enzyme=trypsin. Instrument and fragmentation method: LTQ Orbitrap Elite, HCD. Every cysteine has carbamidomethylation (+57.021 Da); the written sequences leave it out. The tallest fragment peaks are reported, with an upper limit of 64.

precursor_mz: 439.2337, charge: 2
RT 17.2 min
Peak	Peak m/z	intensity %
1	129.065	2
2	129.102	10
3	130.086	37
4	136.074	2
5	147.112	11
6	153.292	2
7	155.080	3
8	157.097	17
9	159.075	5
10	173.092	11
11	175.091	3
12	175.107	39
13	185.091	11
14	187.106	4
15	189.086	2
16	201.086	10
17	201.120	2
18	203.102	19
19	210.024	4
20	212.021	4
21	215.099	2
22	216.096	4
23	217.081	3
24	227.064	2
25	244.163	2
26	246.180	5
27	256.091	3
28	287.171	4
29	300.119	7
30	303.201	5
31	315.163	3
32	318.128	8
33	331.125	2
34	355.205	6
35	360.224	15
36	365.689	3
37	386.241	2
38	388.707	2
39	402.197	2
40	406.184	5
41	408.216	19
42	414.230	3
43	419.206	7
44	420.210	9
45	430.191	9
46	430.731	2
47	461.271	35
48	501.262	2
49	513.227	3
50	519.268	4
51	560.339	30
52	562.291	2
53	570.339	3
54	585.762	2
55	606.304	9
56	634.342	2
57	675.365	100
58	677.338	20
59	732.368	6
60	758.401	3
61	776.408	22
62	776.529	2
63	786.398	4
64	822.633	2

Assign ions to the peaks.
147.11 → y1
246.18 → y2
303.20 → y3
360.22 → y4
461.27 → y5
560.34 → y6
675.37 → y7
776.41 → y8
388.71 → y8++
203.10 → b2
318.13 → b3
129.10 → y1-H2O
130.09 → y1-NH3
758.40 → y8-H2O
185.09 → b2-H2O
300.12 → b3-H2O
175.11 → a2
157.10 → internal-GV
159.08 → internal-TG
189.09 → internal-TD-CO
216.10 → internal-TGG
217.08 → internal-TD
315.16 → internal-VTGG

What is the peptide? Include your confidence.
TTDVTGGVK
Confidence in the match: 0.99